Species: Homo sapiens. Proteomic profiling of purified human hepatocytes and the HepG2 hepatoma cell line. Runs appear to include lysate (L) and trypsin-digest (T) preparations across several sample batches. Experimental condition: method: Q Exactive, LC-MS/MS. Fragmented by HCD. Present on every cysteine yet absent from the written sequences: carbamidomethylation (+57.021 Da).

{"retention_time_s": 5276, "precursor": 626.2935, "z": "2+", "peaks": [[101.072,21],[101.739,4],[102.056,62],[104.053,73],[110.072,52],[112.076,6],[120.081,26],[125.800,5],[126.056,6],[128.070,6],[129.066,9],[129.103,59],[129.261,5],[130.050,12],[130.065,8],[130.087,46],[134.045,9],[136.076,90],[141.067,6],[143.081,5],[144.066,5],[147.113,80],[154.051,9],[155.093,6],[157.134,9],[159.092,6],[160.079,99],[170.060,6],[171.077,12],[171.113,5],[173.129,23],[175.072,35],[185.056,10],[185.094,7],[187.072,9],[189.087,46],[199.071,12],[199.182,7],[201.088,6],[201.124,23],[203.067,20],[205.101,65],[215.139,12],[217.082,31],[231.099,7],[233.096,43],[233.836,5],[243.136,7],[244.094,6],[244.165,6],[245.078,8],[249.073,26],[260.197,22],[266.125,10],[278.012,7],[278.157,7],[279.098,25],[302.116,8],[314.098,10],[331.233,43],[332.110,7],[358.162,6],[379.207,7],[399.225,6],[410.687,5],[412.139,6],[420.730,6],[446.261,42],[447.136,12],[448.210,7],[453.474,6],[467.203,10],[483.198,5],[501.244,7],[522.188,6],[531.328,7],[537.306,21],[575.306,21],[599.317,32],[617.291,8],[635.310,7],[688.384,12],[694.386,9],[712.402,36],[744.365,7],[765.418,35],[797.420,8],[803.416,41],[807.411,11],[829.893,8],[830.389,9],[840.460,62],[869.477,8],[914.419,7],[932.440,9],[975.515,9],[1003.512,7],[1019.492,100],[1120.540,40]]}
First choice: MTSEDLEN(+0.98)ALK
Chance of being right: 0.99
Also possible: none found
Formula: C51H86N12O22S
Mass error: +1.9 ppm
Share of listed intensity explained: 41%
Cleavages seen: 9 of 10
Ion assignments: [(1019.49, "y9"), (147.11, "y1"), (104.05, "immonium M"), (205.10, "a2"), (102.06, "immonium E"), (129.10, "y1-H2O"), (130.09, "y1-NH3"), (331.23, "y3"), (233.10, "b2"), (446.26, "y4"), (803.42, "y7"), (1120.54, "y10"), (260.20, "y2"), (575.31, "y5"), (688.38, "y6"), (314.10, "internal SED-H2O"), (302.12, "b3-H2O"), (617.29, "parent-H2O^2"), (501.24, "y9-H2O^2"), (332.11, "internal SED"), (358.16, "internal EDL")]